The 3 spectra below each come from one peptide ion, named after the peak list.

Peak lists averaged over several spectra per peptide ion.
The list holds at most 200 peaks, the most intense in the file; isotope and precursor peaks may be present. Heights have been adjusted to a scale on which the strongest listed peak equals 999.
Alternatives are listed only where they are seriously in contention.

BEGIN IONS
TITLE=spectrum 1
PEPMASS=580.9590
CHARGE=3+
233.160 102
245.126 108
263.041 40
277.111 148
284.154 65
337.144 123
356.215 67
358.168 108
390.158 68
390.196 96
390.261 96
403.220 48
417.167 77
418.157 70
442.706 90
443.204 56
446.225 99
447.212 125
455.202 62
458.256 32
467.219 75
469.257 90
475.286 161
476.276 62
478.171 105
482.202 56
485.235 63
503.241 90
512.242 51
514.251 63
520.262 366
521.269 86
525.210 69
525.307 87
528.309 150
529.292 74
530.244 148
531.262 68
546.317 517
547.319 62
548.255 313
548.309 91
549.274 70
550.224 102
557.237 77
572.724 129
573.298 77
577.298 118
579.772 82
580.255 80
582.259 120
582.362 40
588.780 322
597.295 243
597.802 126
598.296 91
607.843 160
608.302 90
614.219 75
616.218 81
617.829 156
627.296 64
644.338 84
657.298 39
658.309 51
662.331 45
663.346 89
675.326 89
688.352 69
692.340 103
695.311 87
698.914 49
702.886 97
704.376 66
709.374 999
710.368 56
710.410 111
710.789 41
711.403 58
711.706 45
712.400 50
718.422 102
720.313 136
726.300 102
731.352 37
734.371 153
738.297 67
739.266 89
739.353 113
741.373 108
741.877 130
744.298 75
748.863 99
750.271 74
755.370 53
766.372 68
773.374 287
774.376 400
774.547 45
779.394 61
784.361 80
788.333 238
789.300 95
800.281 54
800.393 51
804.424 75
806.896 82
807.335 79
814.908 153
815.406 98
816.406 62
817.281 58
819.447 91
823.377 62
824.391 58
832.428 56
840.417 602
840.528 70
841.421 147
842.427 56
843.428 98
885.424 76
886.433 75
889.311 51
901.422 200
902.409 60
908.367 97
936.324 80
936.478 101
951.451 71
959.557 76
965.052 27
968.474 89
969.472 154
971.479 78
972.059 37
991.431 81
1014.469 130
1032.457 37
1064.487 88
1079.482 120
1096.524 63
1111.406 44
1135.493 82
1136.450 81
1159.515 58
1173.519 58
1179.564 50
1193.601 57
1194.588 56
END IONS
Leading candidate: LFEGTPQQMYASLQK
ID confidence: 99%
Formula: C78H121N19O24S | Cleavages seen: 9 of 14
Annotated peaks:
y6: 709.374
y7: 840.417
y5: 546.317
a5: 520.262
y10-NH3(2+): 588.780
b5: 548.255
b7: 773.374
y10(2+): 597.295
b8: 901.422
y4: 475.286
y5-H2O: 528.309
b5-H2O: 530.244
y7 isotope: 841.421
b9-H2O: 1014.469
y10(2+) isotope: 597.802
b4: 447.212
y9-NH3: 1079.482
y6-NH3: 692.340
a2: 233.160
b3: 390.196
y10(2+) 2nd isotope: 598.296
y8: 968.474
a5 isotope: 521.269
y5-NH3: 529.292
y8-NH3: 951.451
b6-H2O: 627.296
y9: 1096.524
y7-NH3: 823.377
y5 isotope: 547.319
y7-NH3 isotope: 824.391
y10: 1193.601
y6 isotope: 710.368
y7 2nd isotope: 842.427
y10 isotope: 1194.588
b7-H2O: 755.370
b9: 1032.457
y4-NH3: 458.256

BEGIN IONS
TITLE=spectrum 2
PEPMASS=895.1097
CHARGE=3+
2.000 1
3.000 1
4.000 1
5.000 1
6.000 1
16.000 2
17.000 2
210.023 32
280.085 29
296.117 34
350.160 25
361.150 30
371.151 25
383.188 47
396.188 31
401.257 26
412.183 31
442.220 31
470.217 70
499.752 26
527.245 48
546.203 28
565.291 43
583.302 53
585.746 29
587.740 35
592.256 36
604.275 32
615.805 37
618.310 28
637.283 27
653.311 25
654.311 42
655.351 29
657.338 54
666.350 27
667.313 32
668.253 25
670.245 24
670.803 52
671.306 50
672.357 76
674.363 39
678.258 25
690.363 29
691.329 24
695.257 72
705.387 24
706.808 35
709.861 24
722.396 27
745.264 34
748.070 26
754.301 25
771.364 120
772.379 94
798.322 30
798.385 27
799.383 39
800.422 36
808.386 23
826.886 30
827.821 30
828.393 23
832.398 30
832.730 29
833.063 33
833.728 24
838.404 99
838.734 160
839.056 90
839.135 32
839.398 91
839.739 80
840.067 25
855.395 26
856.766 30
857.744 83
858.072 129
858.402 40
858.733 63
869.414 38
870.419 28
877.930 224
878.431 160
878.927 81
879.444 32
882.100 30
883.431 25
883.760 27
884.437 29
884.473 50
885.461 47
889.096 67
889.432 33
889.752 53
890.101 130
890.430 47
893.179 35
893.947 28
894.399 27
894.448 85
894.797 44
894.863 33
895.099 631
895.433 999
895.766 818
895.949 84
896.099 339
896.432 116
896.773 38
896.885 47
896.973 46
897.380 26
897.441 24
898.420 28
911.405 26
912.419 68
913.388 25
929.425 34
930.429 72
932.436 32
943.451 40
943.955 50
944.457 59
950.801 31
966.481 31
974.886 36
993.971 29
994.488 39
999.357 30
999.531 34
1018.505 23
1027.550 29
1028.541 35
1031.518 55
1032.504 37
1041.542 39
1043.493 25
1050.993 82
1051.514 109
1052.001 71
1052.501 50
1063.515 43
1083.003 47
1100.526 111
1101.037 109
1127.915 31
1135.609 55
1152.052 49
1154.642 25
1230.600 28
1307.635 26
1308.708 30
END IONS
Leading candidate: IGPDTVNTMPDQALQAFIDHGTVSR
ID confidence: 99%
Formula: C115H183N33O39S | Cleavages seen: 12 of 24
Annotated peaks:
prec(3+) isotope: 895.433
prec(3+) 2nd isotope: 895.766
prec(3+): 895.099
prec(3+) 3rd isotope: 896.099
y16(2+): 877.930
y16(2+) isotope: 878.431
y23(3+) isotope: 838.734
prec-H2O(3+) 3rd isotope: 890.101
y7: 771.364
y20(2+): 1100.526
y20(2+) isotope: 1101.037
y23(3+): 838.404
y7 isotope: 772.379
y23(3+) 3rd isotope: 839.398
y23(3+) 2nd isotope: 839.056
y19(2+): 1050.993
y16(2+) 2nd isotope: 878.927
prec-H2O(3+): 889.096
y17(2+) 2nd isotope: 944.457
y9: 1031.518
b6: 583.302
prec-H2O(3+) 2nd isotope: 889.752
y17(2+) isotope: 943.955
int. PDTVN: 527.245
b4: 383.188
b20(2+): 1083.003
b6-H2O: 565.291
y17(2+): 943.451
y18(2+) isotope: 994.488
y16-NH3(2+): 869.414
y11(2+): 615.805
b9: 929.425
prec-H2O(3+) isotope: 889.432
int. PDQA: 412.183
y18(2+): 993.971
y8: 884.437
y11: 1230.600
b8: 798.385
b9-H2O: 911.405
int. PDQALQ: 653.311
int. GPDT: 371.151

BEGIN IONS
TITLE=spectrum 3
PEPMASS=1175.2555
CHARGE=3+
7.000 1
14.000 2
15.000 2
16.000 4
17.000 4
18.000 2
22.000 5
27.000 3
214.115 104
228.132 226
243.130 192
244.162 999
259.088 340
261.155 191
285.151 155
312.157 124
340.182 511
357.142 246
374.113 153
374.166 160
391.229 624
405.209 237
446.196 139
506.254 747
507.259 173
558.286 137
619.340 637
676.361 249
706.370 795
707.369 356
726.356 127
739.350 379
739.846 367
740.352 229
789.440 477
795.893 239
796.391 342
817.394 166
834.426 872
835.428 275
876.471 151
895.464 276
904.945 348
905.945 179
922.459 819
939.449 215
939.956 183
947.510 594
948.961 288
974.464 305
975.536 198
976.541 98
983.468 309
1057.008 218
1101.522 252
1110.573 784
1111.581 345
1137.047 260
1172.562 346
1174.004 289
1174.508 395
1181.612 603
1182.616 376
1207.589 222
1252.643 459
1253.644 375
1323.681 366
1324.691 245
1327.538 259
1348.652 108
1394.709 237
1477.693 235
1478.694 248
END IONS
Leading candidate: KFETLGLSVDEEEIFASSFAAAAYLQSIDFPK
ID confidence: 99%
Formula: C163H243N35O52 | Cleavages seen: 21 of 31
Annotated peaks:
y2: 244.162
y7: 834.426
y6: 706.370
y9: 1110.573
b4: 506.254
b5: 619.340
y3: 391.229
y10: 1181.612
y8: 947.510
b7: 789.440
y11: 1252.643
b13(2+): 739.350
y10 isotope: 1182.616
y11 isotope: 1253.644
b13(2+) isotope: 739.846
y12: 1323.681
y6 isotope: 707.369
b16(2+): 904.945
y9 isotope: 1111.581
b14(2+) isotope: 796.391
int. EE: 259.088
b18-NH3(2+): 983.468
y7 isotope: 835.428
b6: 676.361
b13 isotope: 1478.694
y12 isotope: 1324.691
b14(2+): 795.893
b3: 405.209
y13: 1394.709
b13: 1477.693
b13(2+) 2nd isotope: 740.352
b23(2+): 1207.589
b19-NH3(2+): 1057.008
b17-H2O(2+): 939.449
b9: 975.536
int. EI: 243.130
int. IF: 261.155
b17-H2O(2+) isotope: 939.956
b4 isotope: 507.259
y7-NH3: 817.394
int. AAAA: 285.151
int. DEE: 374.113
b8: 876.471
b12: 1348.652
int. AAA: 214.115
b9 isotope: 976.541

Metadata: Sample origin: Zea mays. MS/MS fragmentation: CID.